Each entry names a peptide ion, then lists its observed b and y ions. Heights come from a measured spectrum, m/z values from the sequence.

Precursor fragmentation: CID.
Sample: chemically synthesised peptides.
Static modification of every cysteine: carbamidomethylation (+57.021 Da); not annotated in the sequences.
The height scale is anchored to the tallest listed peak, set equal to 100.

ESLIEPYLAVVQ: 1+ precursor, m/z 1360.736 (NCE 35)
BEGIN PEAKS
"443.250","2" <b4>
"789.451","17" <y7>
"832.409","7" <b7>
"918.493","4" <y8>
"945.493","13" <b8>
"1016.530","26" <b9>
"1115.598","100" <b10>
"1144.661","3" <y10>
"1214.667","72" <b11>
"1231.693","2" <y11>
END PEAKS

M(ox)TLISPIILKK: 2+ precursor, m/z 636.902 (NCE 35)
BEGIN PEAKS
"249.090","41" <b2>
"275.208","8" <y2>
"356.260","5" <y6++>
"362.174","33" <b3>
"388.292","10" <y3>
"399.776","5" <y7++>
"456.318","5" <y8++>
"475.258","18" <b4>
"501.376","13" <y4>
"512.860","13" <y9++>
"562.291","15" <b5>
"563.849","10" <b10++>
"614.460","77" <y5>
"711.513","31" <y6>
"772.427","10" <b7>
"798.545","100" <y7>
"885.511","15" <b8>
"911.629","87" <y8>
"998.595","10" <b9>
"1024.713","33" <y9>
"1125.760","13" <y10>
"1126.690","13" <b10>
END PEAKS

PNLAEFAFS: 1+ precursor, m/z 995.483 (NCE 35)
BEGIN PEAKS
"325.187","8" <b3>
"396.224","6" <b4>
"471.224","2" <y4>
"525.267","21" <b5>
"600.266","2" <y5>
"671.304","2" <y6>
"672.335","32" <b6>
"743.372","70" <b7>
"784.388","3" <y7>
"890.441","100" <b8>
END PEAKS

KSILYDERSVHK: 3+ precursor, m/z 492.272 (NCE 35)
BEGIN PEAKS
"147.113","2" <y1>
"313.690","5" <y5++>
"360.700","1" <b6++>
"378.212","97" <y6++>
"425.221","1" <b7++>
"435.725","3" <y7++>
"442.302","3" <b4>
"470.272","5" <y4>
"517.257","2" <y8++>
"573.799","6" <y9++>
"596.322","1" <b10++>
"605.366","1" <b5>
"630.341","7" <y10++>
"664.852","100" <b11++>
"673.857","67" <y11++>
"720.393","59" <b6>
END PEAKS

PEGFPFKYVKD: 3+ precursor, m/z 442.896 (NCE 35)
BEGIN PEAKS
"134.045","18" <y1>
"181.108","1" <y3++>
"227.103","34" <b2>
"262.140","38" <y2>
"262.639","12" <y4++>
"284.124","8" <b3>
"326.687","26" <y5++>
"361.208","17" <y3>
"400.221","12" <y6++>
"402.208","14" <b7++>
"431.193","74" <b4>
"448.747","47" <y7++>
"483.740","16" <b8++>
"522.282","4" <y8++>
"524.271","81" <y4>
"528.245","30" <b5>
"533.274","27" <b9++>
"550.792","100" <y9++>
"597.321","56" <b10++>
"615.314","81" <y10++>
"652.366","35" <y5>
"675.314","40" <b6>
"799.435","5" <y6>
"803.409","8" <b7>
"896.488","10" <y7>
"966.472","4" <b8>
"1065.540","13" <b9>
END PEAKS

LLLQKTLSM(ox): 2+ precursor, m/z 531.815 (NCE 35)
BEGIN PEAKS
"166.053","5" <y1>
"227.175","44" <b2>
"253.085","20" <y2>
"340.259","14" <b3>
"362.189","1" <y6++>
"366.169","4" <y3>
"418.731","100" <y7++>
"449.292","1" <b8++>
"467.217","10" <y4>
"468.318","14" <b4>
"475.273","7" <y8++>
"595.312","38" <y5>
"596.413","13" <b5>
"697.461","4" <b6>
"723.371","51" <y6>
"810.545","29" <b7>
"836.455","99" <y7>
"897.577","14" <b8>
"949.539","3" <y8>
END PEAKS

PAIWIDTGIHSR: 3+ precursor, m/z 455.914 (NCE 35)
BEGIN PEAKS
"169.097","22" <b2>
"175.119","3" <y1>
"200.109","6" <y3++>
"256.651","5" <y4++>
"262.151","8" <y2>
"282.181","13" <b3>
"285.161","8" <y5++>
"335.685","100" <y6++>
"393.199","10" <y7++>
"399.210","30" <y3>
"449.741","31" <y8++>
"468.261","6" <b4>
"512.294","6" <y4>
"542.780","39" <y9++>
"552.795","5" <b10++>
"569.315","13" <y5>
"581.345","7" <b5>
"599.322","83" <y10++>
"634.841","15" <y11++>
"670.363","8" <y6>
"696.372","30" <b6>
"785.390","16" <y7>
"854.441","4" <b8>
"898.474","9" <y8>
END PEAKS